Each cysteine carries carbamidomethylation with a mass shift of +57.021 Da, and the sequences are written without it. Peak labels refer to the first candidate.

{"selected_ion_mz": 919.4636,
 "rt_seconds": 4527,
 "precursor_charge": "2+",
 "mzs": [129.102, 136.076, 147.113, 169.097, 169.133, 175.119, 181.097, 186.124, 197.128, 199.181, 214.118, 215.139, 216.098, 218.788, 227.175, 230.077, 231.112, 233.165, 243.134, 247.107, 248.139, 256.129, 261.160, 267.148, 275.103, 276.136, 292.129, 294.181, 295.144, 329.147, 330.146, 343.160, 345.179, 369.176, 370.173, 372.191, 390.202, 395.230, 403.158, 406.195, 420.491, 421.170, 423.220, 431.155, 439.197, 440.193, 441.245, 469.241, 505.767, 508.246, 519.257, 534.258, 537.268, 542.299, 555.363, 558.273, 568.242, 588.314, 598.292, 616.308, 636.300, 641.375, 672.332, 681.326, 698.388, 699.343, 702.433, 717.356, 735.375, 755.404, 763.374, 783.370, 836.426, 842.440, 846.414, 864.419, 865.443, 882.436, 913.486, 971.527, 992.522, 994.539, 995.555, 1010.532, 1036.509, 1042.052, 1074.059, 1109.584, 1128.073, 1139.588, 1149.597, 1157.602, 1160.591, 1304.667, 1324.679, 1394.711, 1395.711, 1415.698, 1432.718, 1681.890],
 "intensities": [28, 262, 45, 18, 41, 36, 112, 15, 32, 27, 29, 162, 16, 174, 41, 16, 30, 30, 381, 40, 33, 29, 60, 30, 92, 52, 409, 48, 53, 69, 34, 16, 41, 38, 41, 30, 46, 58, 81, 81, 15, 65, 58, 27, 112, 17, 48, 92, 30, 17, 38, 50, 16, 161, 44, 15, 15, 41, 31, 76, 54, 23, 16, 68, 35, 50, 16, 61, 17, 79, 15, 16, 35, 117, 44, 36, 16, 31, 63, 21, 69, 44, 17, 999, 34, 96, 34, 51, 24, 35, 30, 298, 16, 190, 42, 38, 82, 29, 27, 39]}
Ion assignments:
y1-H2O	129.10
Imm-Y	136.08
y1	147.11
int. PA	169.10
int. GGV	214.12
a2	215.14
int. ASG	216.10
b2	243.13
int. QF-CO	248.14
int. PAS	256.13
int. FF-CO	267.15
int. QF	276.14
int. YQ	292.13
y2	294.18
int. FF	295.14
int. PASGG	370.17
y3	395.23
b3	406.20
int. EYQ	421.17
int. YQF	439.20
int. PASGGV	469.24
y10^2	505.77
b4	534.26
y4	542.30
int. EYQF	568.24
y5	641.38
b5	681.33
y6	698.39
y7	755.40
y8	842.44
y9	913.49
y10-H2O	992.52
y10	1010.53
y11-H2O	1139.59
y11	1157.60
y12	1304.67
y13-NH3	1415.70
y13	1432.72
Possible peptides:
* LEYQFFPASGGVFTFK (confidence 0.99)
Modifications: none; Chemical formula: C91H124N18O23; Calculated monoisotopic mass: 1836.9087 Da; Precursor error: +2.2 ppm; Matched intensity: 63%; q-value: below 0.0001; Measured neutral mass: 1836.913 Da

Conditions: The sample material stems from Drosophila melanogaster. Sample conditions: material: flight muscle. Proteins were proteolysed with trypsin. Instrument = Q Exactive HF; fragmentation = HCD.